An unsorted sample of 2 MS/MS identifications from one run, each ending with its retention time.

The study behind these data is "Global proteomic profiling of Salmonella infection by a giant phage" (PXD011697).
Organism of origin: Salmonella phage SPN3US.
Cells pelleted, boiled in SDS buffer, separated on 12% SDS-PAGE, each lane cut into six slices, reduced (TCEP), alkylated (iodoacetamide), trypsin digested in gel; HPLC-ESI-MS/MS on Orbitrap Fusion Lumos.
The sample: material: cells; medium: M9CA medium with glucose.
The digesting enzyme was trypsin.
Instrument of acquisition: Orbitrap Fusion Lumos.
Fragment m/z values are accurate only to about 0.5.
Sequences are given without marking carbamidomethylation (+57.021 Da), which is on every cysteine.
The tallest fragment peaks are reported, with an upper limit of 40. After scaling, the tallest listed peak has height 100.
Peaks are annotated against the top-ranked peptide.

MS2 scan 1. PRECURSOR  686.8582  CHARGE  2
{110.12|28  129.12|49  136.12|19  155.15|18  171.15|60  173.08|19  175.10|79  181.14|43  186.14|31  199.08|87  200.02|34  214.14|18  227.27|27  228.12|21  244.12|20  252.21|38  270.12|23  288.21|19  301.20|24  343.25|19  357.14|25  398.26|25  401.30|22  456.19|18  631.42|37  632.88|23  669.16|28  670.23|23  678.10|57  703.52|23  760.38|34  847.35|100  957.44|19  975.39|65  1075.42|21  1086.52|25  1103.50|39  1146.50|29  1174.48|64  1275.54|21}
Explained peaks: 175.10 (y1); 288.21 (y2); 401.30 (y3); 631.42 (y5); 760.38 (y6); 847.35 (y7); 975.39 (y8); 1103.50 (y9); 1174.48 (y10); 1275.54 (y11); 199.08 (b2); 270.12 (b3); 398.26 (b4); 957.44 (y8-H2O); 1086.52 (y9-NH3); 181.14 (b2-H2O); 252.21 (b3-H2O); 171.15 (a2); 678.10 (precursor-H2O^2+)
Proposed peptide: PTAQQSETELLR
Reliability: 99%
tR = 39.8 min

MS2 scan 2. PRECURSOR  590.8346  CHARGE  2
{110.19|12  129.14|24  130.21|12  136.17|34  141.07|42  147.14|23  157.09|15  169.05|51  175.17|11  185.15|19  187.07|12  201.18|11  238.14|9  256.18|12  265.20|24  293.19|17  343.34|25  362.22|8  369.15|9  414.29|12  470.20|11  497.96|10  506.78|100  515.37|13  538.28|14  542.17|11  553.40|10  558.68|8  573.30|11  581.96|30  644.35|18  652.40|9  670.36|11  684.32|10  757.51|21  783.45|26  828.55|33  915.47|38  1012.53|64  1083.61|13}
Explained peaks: 147.14 (y1); 343.34 (y3); 414.29 (y4); 515.37 (y5); 644.35 (y6); 757.51 (y7); 828.55 (y8); 915.47 (y9); 1012.53 (y10); 506.78 (y10^2+); 1083.61 (y11); 169.05 (b2); 129.14 (y1-H2O); 141.07 (a2); 238.14 (a3); 581.96 (precursor-H2O^2+)
Proposed peptide: PAPSALETAPVK
Reliability: 99%
tR = 49.0 min